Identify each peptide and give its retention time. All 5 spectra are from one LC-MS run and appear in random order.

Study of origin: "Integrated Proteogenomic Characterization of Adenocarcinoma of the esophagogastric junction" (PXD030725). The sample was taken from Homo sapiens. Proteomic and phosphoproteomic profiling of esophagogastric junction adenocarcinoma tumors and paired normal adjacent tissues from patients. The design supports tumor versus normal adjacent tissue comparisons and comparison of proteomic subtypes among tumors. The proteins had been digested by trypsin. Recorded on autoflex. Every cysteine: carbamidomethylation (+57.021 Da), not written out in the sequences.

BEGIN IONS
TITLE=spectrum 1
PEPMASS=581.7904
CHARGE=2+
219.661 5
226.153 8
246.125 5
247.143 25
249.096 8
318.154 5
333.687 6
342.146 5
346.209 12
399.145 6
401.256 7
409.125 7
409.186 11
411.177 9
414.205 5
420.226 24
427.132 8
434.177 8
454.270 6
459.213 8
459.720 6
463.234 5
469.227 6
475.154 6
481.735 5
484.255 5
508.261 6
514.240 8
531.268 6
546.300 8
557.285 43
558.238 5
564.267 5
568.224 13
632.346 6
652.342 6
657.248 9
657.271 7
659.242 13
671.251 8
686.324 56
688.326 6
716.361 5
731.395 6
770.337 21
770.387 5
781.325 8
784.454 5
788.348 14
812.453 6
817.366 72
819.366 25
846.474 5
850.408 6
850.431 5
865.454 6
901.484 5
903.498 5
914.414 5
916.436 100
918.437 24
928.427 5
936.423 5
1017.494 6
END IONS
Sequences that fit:
  FVVMEHCLK - confident, 99%
Assigned peaks: 247.143 is b2, 346.209 is b3, 409.186 is y6++, 411.177 is int(HCL), 420.226 is y3, 508.261 is y8++, 557.285 is y4, 686.324 is y5, 817.366 is y6, 916.436 is y7
tR = 28.7 min

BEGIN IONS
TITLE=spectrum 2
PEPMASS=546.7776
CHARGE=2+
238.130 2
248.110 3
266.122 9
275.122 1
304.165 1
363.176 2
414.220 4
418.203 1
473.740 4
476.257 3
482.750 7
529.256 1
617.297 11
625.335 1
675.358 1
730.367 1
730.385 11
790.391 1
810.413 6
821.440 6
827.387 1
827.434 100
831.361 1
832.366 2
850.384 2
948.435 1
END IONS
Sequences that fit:
  AGHPLAQNER - confident, 99%
Assigned peaks: 238.130 is a3, 248.110 is b3-H2O, 266.122 is b3, 304.165 is y2, 363.176 is b4, 414.220 is y7++, 418.203 is y3, 473.740 is y8-H2O++, 476.257 is b5, 482.750 is y8++, 617.297 is y5, 675.358 is b7, 730.385 is y6, 810.413 is y7-NH3, 827.434 is y7
tR = 8.3 min

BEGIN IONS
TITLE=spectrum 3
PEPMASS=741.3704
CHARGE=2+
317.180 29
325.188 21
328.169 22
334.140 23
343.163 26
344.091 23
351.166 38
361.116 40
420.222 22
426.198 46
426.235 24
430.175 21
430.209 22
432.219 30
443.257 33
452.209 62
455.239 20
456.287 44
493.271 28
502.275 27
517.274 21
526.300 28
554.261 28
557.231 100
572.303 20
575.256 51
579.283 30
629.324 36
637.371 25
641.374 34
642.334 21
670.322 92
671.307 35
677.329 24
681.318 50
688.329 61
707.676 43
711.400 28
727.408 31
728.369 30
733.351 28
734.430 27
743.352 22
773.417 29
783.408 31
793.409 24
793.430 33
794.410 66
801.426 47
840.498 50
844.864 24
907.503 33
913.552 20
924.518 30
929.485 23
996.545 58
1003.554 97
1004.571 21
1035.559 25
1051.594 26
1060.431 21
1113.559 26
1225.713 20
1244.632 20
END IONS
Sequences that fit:
  MNDLTIIQTTQGF - confident, 99%
Assigned peaks: 334.140 is y3-NH3, 343.163 is int(NDL), 344.091 is b3-NH3, 351.166 is y3, 361.116 is b3, 452.209 is y4, 557.231 is b5-H2O, 575.256 is b5, 670.322 is b6-H2O, 671.307 is b6-NH3, 681.318 is y6, 688.329 is b6, 783.408 is b7-H2O, 794.410 is y7, 801.426 is b7, 907.503 is y8, 929.485 is b8, 1113.559 is b10-H2O
tR = 74.6 min

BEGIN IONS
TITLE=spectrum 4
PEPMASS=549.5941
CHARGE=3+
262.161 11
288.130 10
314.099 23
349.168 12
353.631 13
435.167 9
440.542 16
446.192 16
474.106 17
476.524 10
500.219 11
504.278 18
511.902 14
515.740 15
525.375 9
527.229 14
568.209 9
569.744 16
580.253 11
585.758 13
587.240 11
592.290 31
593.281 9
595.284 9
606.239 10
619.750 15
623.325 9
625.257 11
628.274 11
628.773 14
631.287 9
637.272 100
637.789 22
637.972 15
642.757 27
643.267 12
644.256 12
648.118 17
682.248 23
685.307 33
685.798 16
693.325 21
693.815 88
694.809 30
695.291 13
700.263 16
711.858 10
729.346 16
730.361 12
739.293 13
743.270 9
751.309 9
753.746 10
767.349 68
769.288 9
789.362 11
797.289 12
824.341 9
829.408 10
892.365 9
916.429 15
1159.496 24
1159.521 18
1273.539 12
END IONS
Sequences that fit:
  IFINN(+0.98)EWHDSVSGK - fairly confident, 95%
Assigned peaks: 511.902 is y13+++, 568.209 is int(N(+0.98)EWH), 580.253 is y10++, 585.758 is b9++, 592.290 is y6, 637.272 is y11++, 685.307 is y12-NH3++, 693.815 is y12++, 729.346 is y7, 767.349 is y13++, 1159.496 is y10, 1273.539 is y11
tR = 42.2 min

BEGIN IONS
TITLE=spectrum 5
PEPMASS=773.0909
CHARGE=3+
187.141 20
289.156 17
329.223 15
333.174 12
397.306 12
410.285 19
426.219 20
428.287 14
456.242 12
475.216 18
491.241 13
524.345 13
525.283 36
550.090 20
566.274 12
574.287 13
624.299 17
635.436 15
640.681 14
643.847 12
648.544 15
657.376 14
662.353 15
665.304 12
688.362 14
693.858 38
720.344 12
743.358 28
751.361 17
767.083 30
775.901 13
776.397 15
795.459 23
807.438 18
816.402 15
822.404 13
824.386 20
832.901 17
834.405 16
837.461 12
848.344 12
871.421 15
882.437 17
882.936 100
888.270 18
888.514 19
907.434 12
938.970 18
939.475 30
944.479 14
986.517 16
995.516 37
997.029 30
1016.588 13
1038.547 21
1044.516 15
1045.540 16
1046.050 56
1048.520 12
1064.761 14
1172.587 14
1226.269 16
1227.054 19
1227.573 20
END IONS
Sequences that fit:
  ILTLLVDYTLQTSLSMVNHR - confident, 99%
Assigned peaks: 426.219 is y3, 525.283 is y4, 635.436 is b6-H2O, 693.858 is y12++, 743.358 is y6, 767.083 is p-H2O+++, 824.386 is y14-NH3++, 832.901 is y14++, 882.437 is y15++, 938.970 is y16++, 939.475 is y16++ iso1, 986.517 is y17-H2O++, 995.516 is y17++, 1044.516 is y9, 1046.050 is y18++, 1172.587 is y10
tR = 85.2 min